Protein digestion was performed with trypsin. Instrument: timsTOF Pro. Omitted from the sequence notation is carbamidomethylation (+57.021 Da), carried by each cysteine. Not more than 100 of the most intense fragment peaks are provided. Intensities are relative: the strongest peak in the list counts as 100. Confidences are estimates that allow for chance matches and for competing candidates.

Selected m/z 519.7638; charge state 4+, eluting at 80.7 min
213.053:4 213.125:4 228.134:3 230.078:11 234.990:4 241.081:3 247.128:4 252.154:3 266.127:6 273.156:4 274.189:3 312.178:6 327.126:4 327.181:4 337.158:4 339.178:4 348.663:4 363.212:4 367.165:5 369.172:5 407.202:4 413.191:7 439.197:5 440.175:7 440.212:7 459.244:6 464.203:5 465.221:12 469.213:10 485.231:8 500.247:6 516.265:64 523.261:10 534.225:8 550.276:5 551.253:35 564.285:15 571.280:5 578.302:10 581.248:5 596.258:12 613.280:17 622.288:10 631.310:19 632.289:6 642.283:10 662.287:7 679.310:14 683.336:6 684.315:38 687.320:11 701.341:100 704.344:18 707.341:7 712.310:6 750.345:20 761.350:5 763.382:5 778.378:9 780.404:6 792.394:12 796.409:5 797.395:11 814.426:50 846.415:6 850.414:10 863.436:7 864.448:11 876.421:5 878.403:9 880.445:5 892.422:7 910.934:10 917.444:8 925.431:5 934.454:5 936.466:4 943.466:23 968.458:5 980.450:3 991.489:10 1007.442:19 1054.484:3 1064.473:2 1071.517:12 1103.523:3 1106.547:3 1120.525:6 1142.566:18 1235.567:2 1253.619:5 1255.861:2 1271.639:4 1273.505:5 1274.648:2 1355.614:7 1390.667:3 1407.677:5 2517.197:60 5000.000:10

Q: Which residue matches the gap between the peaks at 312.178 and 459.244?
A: That is a gap of 147.066, so it matches phenylalanine (F) (residue mass 147.068).

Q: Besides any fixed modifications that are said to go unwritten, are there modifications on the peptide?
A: No modification to report.

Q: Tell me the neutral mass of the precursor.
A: Computed: 2075.026 Da. Method: (m/z − 1.00728) × 4.

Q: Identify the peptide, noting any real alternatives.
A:
1) AAIDNAIHQAQELANGFHR (99%)

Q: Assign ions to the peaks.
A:
312.178,y2
337.158,internal HQA
459.244,y3
465.221,internal HQAQ
485.231,b5
516.265,y4
613.280,y5-NH3
684.315,y6-NH3
701.341,y6
704.344,y12^2
796.409,y14^2
797.395,y7-NH3
814.426,y7
910.934,y16^2
917.444,b9-NH3
934.454,b9
943.466,y8
1054.484,y9-NH3
1071.517,y9
1142.566,y10
1390.667,y12-NH3
1407.677,y12

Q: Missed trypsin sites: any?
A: Missed cleavages: none.

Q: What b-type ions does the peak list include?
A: b5 and b9.